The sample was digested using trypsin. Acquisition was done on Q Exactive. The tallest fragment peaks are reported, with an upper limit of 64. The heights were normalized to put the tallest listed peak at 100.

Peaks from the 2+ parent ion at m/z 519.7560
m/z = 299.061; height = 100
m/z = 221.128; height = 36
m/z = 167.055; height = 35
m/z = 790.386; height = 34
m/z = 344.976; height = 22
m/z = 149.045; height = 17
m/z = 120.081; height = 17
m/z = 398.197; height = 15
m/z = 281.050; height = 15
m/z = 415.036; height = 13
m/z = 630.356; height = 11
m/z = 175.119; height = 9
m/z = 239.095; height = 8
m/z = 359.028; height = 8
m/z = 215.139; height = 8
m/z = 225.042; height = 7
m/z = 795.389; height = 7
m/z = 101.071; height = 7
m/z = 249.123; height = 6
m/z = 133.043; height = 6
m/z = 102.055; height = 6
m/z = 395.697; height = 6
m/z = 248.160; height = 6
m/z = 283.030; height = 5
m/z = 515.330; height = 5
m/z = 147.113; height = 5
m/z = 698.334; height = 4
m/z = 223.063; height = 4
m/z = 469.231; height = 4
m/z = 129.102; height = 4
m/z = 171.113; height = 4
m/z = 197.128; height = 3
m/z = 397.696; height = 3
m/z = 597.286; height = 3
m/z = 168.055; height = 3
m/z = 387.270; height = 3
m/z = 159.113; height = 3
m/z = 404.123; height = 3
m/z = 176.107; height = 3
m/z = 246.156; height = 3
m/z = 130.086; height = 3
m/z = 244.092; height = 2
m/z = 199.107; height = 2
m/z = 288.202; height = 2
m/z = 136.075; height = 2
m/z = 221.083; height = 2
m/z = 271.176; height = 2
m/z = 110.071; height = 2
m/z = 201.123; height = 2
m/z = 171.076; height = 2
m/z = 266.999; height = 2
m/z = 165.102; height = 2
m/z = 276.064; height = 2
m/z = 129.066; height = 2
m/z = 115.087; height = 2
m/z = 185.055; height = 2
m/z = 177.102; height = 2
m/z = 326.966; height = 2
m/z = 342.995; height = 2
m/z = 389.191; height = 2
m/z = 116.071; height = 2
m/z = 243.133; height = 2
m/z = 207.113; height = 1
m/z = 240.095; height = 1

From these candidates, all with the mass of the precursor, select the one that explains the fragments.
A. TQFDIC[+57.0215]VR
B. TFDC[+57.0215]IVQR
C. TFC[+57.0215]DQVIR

The peptide is TFC[+57.0215]DQVIR (C). b and y ions that find a matching peak: 2 for A, 6 for B and 9 for C.

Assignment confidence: secure
Annotated peaks:
imm. Q	101.07
imm. F	120.08
imm. C(cam)	133.04
y(1)	175.12
a(2)	221.13
b(2)	249.12
y(2)-NH3	271.18
y(2)	288.20
y(3)	387.27
y(6)^2+	395.70
int. C[+57.0215]DQ	404.12
y(7)^2+	469.23
y(4)	515.33
y(5)	630.36
y(6)	790.39